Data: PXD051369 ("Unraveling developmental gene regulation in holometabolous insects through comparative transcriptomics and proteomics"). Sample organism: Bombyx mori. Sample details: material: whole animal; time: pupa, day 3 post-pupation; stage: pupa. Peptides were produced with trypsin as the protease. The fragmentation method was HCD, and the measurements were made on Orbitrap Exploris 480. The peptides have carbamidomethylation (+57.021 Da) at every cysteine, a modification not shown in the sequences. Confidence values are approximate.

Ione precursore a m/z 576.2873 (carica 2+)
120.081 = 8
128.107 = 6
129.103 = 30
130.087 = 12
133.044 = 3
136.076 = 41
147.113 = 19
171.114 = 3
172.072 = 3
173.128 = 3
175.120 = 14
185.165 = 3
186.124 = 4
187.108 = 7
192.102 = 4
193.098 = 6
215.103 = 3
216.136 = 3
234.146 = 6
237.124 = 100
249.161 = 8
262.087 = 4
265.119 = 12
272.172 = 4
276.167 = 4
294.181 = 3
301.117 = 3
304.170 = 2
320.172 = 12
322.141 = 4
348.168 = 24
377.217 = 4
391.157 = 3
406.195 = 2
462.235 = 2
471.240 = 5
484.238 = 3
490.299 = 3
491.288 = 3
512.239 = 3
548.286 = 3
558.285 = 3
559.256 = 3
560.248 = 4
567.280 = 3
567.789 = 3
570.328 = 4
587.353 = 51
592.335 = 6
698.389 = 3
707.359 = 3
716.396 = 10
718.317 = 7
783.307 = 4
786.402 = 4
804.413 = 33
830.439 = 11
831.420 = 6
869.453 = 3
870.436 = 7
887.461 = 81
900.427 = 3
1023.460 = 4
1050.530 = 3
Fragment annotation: 175.120 y1 +R, 276.167 y2 +T, 377.217 y3 +T, 490.299 y4 +L, 587.353 y5 +P, 294.181 y5++, 716.396 y6 +E, 830.439 y7 +N, 887.461 y8 +G, 1050.530 y9 +Y, 265.119 b2 +TY, 322.141 b3 +G, 570.328 y5-NH3, 698.389 y6-H2O, 869.453 y8-H2O, 870.436 y8-NH3, 237.124 a2, 567.280 precursor-H2O++, 172.072 internal-GN, 301.117 internal-GNE, 136.076 Imm-Y
Leading candidate: TYGNEPLTTR
ID confidence: firm, 99%
Monoisotopic mass: 1150.5619 Da | Matched intensity: 57% | Cleavages seen: 9 of 9 | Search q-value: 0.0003 | Species: Bombyx mori | Neutral mass: 1150.560 Da | Order not fixed by the main ion series: none